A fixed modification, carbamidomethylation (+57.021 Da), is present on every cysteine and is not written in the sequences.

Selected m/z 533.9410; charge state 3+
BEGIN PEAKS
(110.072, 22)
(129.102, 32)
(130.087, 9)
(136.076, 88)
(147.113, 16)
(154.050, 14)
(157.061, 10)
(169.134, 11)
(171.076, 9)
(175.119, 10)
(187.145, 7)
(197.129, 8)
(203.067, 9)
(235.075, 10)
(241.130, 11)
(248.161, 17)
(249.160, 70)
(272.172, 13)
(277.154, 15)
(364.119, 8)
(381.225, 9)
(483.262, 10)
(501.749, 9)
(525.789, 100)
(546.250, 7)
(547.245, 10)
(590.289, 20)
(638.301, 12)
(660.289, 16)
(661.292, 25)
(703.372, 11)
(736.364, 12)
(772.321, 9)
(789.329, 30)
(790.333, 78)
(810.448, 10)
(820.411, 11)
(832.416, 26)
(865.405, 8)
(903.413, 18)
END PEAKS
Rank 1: KPVFGNHSEDIQTK (0.90)
Mods: none | Chemical formula: C70H110N20O23 | Monoisotopic mass: 1598.8053 Da | Explained intensity: 16% | Residues the ladder does not order: P2-V3, F4-H7, S8-Q12
Fragment ions: 110.072 = immonium H, 129.102 = y1-H2O+, 130.087 = y1-NH3+, 147.113 = y1+, 248.161 = y2+, 638.301 = y11++, 736.364 = y13++, 820.411 = y7+

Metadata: The protease used was trypsin. Fragmentation = HCD.